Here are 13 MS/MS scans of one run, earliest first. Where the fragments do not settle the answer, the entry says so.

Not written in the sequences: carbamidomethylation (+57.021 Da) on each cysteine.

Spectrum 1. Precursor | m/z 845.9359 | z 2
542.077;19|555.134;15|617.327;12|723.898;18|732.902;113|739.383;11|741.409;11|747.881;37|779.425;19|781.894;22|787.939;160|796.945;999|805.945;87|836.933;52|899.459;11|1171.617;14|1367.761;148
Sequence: RS(+79.97)PVSTRPLPSASQK
Certainty: good, 85%
Modified residues: phosphorylation on S2; Share of listed intensity explained: 71%; Backbone bonds with an ion: 3 of 14; Species: Homo sapiens; Residues the ladder does not order: R1-S2, P3-L9, S11-K15
Annotation:
- y6, 617.327
- b14-98^2, 723.898
- parent-98^2, 796.945
- parent-18^2, 836.933
- b10, 1171.617
- y13, 1367.761

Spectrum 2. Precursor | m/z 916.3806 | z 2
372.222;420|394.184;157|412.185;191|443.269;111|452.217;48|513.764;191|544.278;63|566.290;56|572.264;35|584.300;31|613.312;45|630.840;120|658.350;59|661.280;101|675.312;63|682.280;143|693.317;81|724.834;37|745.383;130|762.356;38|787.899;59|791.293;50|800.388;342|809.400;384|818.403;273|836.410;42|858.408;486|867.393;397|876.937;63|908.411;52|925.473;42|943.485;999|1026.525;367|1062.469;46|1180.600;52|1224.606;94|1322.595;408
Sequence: S(+79.97)PGSTPTT(+79.97)PTSSQAPQK
Certainty: tentative, 55%
Alternative assignments: SPGST(+79.97)PTT(+79.97)PTSSQAPQK [speculative, 20%]; SPGS(+79.97)TPTT(+79.97)PTSSQAPQK [speculative, 10%]
The site of the modification is ambiguous.
Species: Homo sapiens
Annotation for the leading candidate:
- y3, 372.222
- b5-98, 412.185
- y10-98^2, 513.764
- internal PTSSQA, 572.264
- y6, 658.350
- y7, 745.383
- b8-98, 791.293
- parent-98^2, 867.393
- y9-18, 925.473
- y9, 943.485
- y10-98, 1026.525
- y12, 1322.595

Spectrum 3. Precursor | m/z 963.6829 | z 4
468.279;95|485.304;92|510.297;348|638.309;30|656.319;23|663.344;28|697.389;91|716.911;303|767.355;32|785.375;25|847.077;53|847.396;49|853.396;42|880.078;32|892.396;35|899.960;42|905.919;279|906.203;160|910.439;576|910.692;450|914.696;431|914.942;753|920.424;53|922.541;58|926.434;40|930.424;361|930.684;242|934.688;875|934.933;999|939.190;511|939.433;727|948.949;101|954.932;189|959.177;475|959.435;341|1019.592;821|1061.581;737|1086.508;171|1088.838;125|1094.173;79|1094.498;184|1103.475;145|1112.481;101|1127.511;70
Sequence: ESEKS(+79.97)LENETLNKEEDCHS(+79.97)PTSKPPKPDQPLK
Certainty: speculative, 35%
Alternative assignments: ES(+79.97)EKSLENETLNKEEDCHS(+79.97)PTSKPPKPDQPLK [speculative, 30%]; ESEKSLENET(+79.97)LNKEEDCHS(+79.97)PTSKPPKPDQPLK [speculative, 15%]
The site of the modification is ambiguous.
Annotation for the leading candidate:
- y4-17, 468.279
- y4, 485.304
- y9^2, 510.297
- b6-98, 656.319
- internal PPKPDQ, 663.344
- y6, 697.389
- y13^2, 716.911
- b7-98, 785.375
- y16-98^2, 899.960
- y8, 922.541
- parent-98^4, 939.190
- parent-98^4 isotope, 939.433
- y16^2, 948.949
- parent-18^4, 959.177
- parent-17^4, 959.435
- y9, 1019.592
- y19-98^2, 1086.508

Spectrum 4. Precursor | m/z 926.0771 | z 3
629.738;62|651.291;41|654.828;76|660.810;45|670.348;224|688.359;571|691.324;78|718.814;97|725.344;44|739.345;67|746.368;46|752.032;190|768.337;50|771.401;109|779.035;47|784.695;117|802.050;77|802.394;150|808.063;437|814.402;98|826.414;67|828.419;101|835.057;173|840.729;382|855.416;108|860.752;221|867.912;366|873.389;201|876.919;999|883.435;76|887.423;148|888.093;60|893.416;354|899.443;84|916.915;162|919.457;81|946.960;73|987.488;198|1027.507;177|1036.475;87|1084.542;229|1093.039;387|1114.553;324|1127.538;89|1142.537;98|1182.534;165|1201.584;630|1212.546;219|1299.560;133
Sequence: SAPAS(+79.97)PNHAGVLSAHSSGAQT(+79.97)PESLSR
Certainty: tentative, 60%
Alternative assignments: S(+79.97)APASPNHAGVLSAHSSGAQT(+79.97)PESLSR [speculative, 20%]
The site of the modification is ambiguous.
Annotation for the leading candidate:
- y6-18, 670.348
- y6, 688.359
- y13^2, 718.814
- b15^2, 739.345
- y7-98, 771.401
- y25^3, 873.389
- y18-98^2, 883.435
- parent-98^3, 893.416
- y8-98, 899.443
- y20-98^2, 987.488
- y10-98, 1027.507
- y20^2, 1036.475
- b12-98, 1084.542
- y22-98^2, 1093.039
- y11-98, 1114.553
- b12, 1182.534
- y12-98, 1201.584
- y11, 1212.546
- y12, 1299.560

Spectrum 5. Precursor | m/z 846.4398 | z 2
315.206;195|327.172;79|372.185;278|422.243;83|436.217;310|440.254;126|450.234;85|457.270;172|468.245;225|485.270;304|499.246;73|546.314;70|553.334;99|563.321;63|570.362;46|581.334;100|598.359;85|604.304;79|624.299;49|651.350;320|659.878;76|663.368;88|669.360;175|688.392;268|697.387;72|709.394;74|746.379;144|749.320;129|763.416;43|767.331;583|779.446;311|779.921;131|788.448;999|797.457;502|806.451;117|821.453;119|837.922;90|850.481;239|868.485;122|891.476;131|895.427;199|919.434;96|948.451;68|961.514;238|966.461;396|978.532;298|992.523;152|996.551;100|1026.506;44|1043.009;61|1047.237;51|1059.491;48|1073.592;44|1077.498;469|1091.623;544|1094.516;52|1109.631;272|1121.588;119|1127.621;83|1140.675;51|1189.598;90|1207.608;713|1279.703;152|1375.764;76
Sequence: SLGNILQAKPTSS(+79.97)PAK
Certainty: fair, 80%
Alternative assignments: SLGNILQAKPTS(+79.97)SPAK [speculative, 15%]
The site of the modification is ambiguous.
Species: Homo sapiens
Annotation for the leading candidate:
- y3, 315.206
- b4, 372.185
- b5-17, 468.245
- b5, 485.270
- a6, 570.362
- b6-17, 581.334
- b6, 598.359
- y11^2, 604.304
- y7-98, 669.360
- y14-98^2, 697.387
- b7-17, 709.394
- y14^2, 746.379
- y7-18, 749.320
- y7, 767.331
- b8-18, 779.446
- b8, 797.457
- parent-17^2, 837.922
- y9-98, 868.485
- y8, 895.427
- y9-18, 948.451
- y9, 966.461
- y10-98, 996.551
- y10-17, 1077.498
- y10, 1094.516
- y11-98, 1109.631
- y11-18, 1189.598
- y11, 1207.608
- b13-98, 1279.703

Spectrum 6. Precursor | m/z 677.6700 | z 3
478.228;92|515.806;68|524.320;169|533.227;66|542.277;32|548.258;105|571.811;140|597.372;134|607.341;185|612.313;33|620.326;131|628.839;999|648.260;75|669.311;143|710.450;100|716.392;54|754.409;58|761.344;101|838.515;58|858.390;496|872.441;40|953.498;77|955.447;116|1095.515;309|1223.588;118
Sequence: KVQVAALQAS(+79.97)PPLDQDDR
Certainty: good, 90%
Modified residues: phosphorylation on S10; Share of listed intensity explained: 42%; Backbone bonds with an ion: 8 of 17; Species: Homo sapiens; Residues the ladder does not order: K1-A6, A9-S10, Q15-R18
Annotation:
- y8^2, 478.228
- y4, 533.227
- y10-98^2, 548.258
- b6, 597.372
- y5, 648.260
- b7, 710.450
- y6, 761.344
- b8, 838.515
- y7, 858.390
- y8, 955.447
- y10-98, 1095.515

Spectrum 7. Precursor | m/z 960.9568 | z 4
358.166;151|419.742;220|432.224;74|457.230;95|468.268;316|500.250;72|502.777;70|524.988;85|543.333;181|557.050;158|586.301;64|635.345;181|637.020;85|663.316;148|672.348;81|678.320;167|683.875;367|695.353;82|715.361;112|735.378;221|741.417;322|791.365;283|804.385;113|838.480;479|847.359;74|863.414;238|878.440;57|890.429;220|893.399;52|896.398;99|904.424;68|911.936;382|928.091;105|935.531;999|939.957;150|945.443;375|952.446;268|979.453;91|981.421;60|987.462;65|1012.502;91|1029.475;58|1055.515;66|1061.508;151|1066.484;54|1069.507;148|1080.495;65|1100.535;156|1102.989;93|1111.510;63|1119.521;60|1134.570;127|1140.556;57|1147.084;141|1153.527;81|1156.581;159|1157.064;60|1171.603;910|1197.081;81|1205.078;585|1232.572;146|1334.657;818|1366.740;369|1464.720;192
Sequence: LEDVSKPPAYAYPATPSSHPTS(+79.97)PPPAS(+79.97)PPPTPGITR
Certainty: speculative, 35%
Alternative assignments: LEDVSKPPAYAYPAT(+79.97)PSSHPTSPPPAS(+79.97)PPPTPGITR [speculative, 30%]; LEDVSKPPAYAYPATPS(+79.97)SHPTSPPPAS(+79.97)PPPTPGITR [speculative, 10%]; LEDVSKPPAYAYPATPSS(+79.97)HPTSPPPAS(+79.97)PPPTPGITR [speculative, 10%]
The site of the modification is ambiguous.
Species: Homo sapiens
Annotation for the leading candidate:
- b3, 358.166
- y8^2, 419.742
- b4, 457.230
- y9^2, 468.268
- internal PPAYA, 500.250
- y10-98^2, 502.777
- y5, 543.333
- b11^2, 586.301
- y13-98^2, 635.345
- internal PPAYAY, 663.316
- b6, 672.348
- y14-98^2, 683.875
- y7, 741.417
- y8, 838.480
- y9, 935.531
- b30^3, 1066.484
- y21^2, 1119.521
- b11, 1171.603
- y24-98^2, 1205.078
- b12, 1334.657
- y14-98, 1366.740
- y14, 1464.720

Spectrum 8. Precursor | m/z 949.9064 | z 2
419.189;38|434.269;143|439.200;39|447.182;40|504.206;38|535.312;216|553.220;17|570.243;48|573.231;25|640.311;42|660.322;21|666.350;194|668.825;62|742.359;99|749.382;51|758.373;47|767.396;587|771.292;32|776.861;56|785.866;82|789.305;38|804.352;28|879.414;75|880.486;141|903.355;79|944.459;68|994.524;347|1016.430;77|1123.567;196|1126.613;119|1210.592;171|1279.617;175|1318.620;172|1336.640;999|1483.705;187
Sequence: ETSFGS(+79.97)SENITMTSLSK
Certainty: good, 95%
Modified residues: phosphorylation on S6; Share of listed intensity explained: 79%; Backbone bonds with an ion: 8 of 16; Species: Homo sapiens; Residues the ladder does not order: E1-S6, S14-K17
Annotation:
- y4, 434.269
- b4-18, 447.182
- b5-18, 504.206
- y5, 535.312
- y12-98^2, 640.311
- y6, 666.350
- y13-98^2, 668.825
- y14-98^2, 742.359
- y7-18, 749.382
- y7, 767.396
- y15-98^2, 785.866
- y8, 880.486
- y9, 994.524
- y10, 1123.567
- y11, 1210.592
- y12-98, 1279.617
- y13-98, 1336.640
- y14-98, 1483.705

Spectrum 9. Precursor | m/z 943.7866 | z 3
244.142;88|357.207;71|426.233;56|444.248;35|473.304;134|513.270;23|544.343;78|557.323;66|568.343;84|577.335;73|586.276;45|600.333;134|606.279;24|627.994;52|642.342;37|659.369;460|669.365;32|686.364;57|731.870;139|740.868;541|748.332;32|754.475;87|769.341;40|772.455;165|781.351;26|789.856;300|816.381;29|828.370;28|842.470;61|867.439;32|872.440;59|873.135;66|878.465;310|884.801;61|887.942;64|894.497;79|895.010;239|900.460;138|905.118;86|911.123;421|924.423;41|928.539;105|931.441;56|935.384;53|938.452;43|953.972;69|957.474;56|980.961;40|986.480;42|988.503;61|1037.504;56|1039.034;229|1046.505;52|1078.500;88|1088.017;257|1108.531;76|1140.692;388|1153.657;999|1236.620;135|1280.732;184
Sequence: KDLSLGLDDS(+79.97)RTNT(+79.97)PQGVLPSSQLK
Certainty: tentative, 55%
Alternative assignments: KDLSLGLDDSRT(+79.97)NT(+79.97)PQGVLPSSQLK [speculative, 30%]
The site of the modification is ambiguous.
Species: Homo sapiens
Annotation for the leading candidate:
- b3, 357.207
- b4-18, 426.233
- b4, 444.248
- b5, 557.323
- y11^2, 577.335
- y6-17, 642.342
- y6, 659.369
- b13^2, 748.332
- y7, 772.455
- b14-98^2, 789.856
- b8, 842.470
- y16-98^2, 887.942
- parent-98^3, 911.123
- y9, 928.539
- b9, 957.474
- y20-98^2, 1088.017
- y11, 1153.657

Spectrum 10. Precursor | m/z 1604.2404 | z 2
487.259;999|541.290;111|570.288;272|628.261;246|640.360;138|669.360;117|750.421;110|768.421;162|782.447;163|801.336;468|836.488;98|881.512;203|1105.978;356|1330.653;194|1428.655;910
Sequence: VVLGDGVQLPPGDYSTT(+79.97)PGGTLFSTT(+79.97)PGGTR
Certainty: speculative, 15%
Alternative assignments: VVLGDGVQLPPGDYS(+79.97)TTPGGTLFSTT(+79.97)PGGTR [speculative, 15%]; VVLGDGVQLPPGDY(+79.97)STTPGGTLFSTT(+79.97)PGGTR [speculative, 5%]; VVLGDGVQLPPGDYSTT(+79.97)PGGTLFS(+79.97)TTPGGTR [speculative, 5%]
The site of the modification is ambiguous.
Annotation for the leading candidate:
- y5, 487.259
- b6, 541.290
- y6-98, 570.288
- b7, 640.360
- b8-18, 750.421
- b8, 768.421
- b9, 881.512
- y14-98, 1330.653
- y14, 1428.655

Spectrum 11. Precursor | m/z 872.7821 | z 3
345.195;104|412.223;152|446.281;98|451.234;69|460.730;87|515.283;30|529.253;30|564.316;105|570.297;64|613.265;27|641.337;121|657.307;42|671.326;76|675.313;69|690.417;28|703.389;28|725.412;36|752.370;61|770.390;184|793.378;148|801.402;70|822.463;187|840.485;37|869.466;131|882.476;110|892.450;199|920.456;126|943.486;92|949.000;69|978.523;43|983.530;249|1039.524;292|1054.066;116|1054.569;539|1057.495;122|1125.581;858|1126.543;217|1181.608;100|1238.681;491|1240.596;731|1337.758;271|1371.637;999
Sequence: SLT(+79.97)QPITTEEVVIAATLQASAHQK
Certainty: tentative, 45%
Alternative assignments: S(+79.97)LTQPITTEEVVIAATLQASAHQK [tentative, 45%]
The site of the modification is ambiguous.
Species: Homo sapiens
Annotation for the leading candidate:
- y3, 412.223
- y5, 570.297
- y6, 641.337
- internal PITTEE, 671.326
- y7-17, 752.370
- y8, 882.476
- y18^2, 949.000
- y9, 983.530
- y20^2, 1054.066
- y10, 1054.569
- y11, 1125.581
- b11-98, 1181.608
- y12, 1238.681
- y13, 1337.758

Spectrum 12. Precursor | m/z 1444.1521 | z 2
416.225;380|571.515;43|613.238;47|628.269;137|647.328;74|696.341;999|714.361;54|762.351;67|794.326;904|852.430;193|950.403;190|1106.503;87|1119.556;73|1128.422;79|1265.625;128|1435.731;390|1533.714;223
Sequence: DVSGFSDPYCLLGIEQGVGVPGGS(+79.97)PGSR
Certainty: good, 90%
Modified residues: phosphorylation on S24; Share of listed intensity explained: 90%; Backbone bonds with an ion: 6 of 27; Species: Homo sapiens; Residues the ladder does not order: D1-C10, G13-Q16, G17-V18, G19-V20, P21-S24, P25-R28
Annotation:
- y4, 416.225
- internal PYCLL, 647.328
- y8-98, 696.341
- y8, 794.326
- y10-98, 852.430
- y10, 950.403
- y12, 1106.503
- b10, 1128.422
- y14-98, 1265.625
- y16-98, 1435.731
- y16, 1533.714

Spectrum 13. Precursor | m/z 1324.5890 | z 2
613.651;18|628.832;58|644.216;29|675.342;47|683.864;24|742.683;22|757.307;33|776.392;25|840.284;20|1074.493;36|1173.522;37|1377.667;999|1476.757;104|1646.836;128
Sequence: SES(+79.97)NEDLFGLVPFDEITGSQQQK
Certainty: tentative, 45%
Alternative assignments: S(+79.97)ESNEDLFGLVPFDEITGSQQQK [tentative, 45%]
The site of the modification is ambiguous.
Species: Homo sapiens
Annotation for the leading candidate:
- b6-98, 644.216
- y6, 675.342
- b7-98, 757.307
- y7, 776.392
- b10-98, 1074.493
- y12, 1377.667
- y13, 1476.757
- y15, 1646.836

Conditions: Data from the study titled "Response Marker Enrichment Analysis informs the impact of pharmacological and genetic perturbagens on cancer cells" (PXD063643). Source species: Homo sapiens. Conditions of this sample: strain: P31/FUJ; material: acute myeloid leukaemia cell line cells; health: acute myeloid leukaemia; extract: phosphopeptide enrichment (TiO2). Proteolysis was carried out with trypsin. Instrument of acquisition: Q Exactive.